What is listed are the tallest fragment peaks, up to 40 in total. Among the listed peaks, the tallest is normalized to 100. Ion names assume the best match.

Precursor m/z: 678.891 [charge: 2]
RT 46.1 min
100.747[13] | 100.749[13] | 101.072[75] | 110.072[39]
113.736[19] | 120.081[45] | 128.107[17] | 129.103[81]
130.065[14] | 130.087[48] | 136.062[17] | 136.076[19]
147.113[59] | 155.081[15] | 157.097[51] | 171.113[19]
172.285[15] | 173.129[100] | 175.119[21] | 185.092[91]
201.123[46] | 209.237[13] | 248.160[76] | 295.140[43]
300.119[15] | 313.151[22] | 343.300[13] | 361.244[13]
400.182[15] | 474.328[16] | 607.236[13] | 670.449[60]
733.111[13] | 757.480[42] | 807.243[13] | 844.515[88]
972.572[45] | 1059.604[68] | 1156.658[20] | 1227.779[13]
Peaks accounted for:
y1 +K: 147.113
y2 +T: 248.160
y3 +I: 361.244
y4 +I: 474.328
y6 +PV: 670.449
y7 +S: 757.480
y8 +S: 844.515
y9 +Q: 972.572
y10 +S: 1059.604
y11 +P: 1156.658
b2 +VT: 201.123
y1-H2O: 129.103
y1-NH3: 130.087
a2: 173.129
int. PS-CO: 157.097
int. PS: 185.092
int. PSQ-H2O: 295.140
int. PSQ: 313.151
int. PSQS: 400.182
Q immonium: 101.072
Peptide: VTPSQSSPVIITK (0.99)
PTMs: none | Formula: C60H105N15O20 | Monoisotopic mass: 1355.7660 Da | Matched intensity: 75% | Cleavage: one end was not made by the enzyme | Order not shown by the fragments: V1-T2, P8-V9

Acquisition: The digesting enzyme was trypsin. The data come from Q Exactive.